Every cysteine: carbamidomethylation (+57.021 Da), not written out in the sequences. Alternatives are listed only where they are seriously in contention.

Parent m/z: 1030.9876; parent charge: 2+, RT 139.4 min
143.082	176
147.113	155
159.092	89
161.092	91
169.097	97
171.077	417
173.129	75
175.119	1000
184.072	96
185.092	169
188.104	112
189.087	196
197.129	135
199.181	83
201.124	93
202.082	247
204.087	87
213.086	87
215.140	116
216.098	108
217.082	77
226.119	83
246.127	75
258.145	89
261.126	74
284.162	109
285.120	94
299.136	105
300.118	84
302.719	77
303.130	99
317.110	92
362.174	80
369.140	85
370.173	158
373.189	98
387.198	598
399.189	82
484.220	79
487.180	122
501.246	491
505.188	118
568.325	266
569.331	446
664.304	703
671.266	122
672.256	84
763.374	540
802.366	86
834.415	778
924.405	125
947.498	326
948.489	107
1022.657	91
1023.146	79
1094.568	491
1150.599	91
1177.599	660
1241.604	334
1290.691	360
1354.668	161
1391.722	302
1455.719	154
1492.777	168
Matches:
#1 STNSDTTIM(ox)FLAVYNPDR 99%
Mods: oxidation on M9; Elemental formula: C88H137N23O32S; Mass error: +4.2 ppm; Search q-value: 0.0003; Taxon: Caenorhabditis elegans; Stretches of unproven order: S1-T2, S4-D5, P16-D17
Labelled peaks: 161.092: a2, 171.077: b2-H2O, 175.119: y1, 184.072: int. NS-H2O, 185.092: int. PD-CO, 188.104: int. TN-CO, 189.087: b2, 197.129: int. TI-H2O, 202.082: int. NS, 213.086: int. PD, 215.140: int. TI, 216.098: int. TN, 217.082: int. DT, 261.126: int. IM(ox), 285.120: b3-H2O, 303.130: b3, 317.110: int. NSD, 362.174: int. TIM(ox), 370.173: y3-NH3, 387.198: y3, 484.220: y4-NH3, 487.180: b5-H2O, 501.246: y4, 505.188: b5, 664.304: y5, 763.374: y6, 802.366: b8-H2O, 834.415: y7, 947.498: y8, 1094.568: y9, 1177.599: y10-CH4SO, 1241.604: y10, 1290.691: y11-CH4SO, 1354.668: y11, 1455.719: y12, 1492.777: y13-CH4SO

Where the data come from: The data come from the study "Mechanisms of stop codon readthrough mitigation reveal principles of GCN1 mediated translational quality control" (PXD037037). The study covers Caenorhabditis elegans and Homo sapiens. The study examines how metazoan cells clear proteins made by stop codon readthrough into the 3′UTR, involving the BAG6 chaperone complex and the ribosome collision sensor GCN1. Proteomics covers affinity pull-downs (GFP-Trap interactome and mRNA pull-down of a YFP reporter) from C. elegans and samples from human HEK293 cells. Proteolysis was carried out with trypsin. MS2 spectra: HCD, acquired on Q Exactive HF.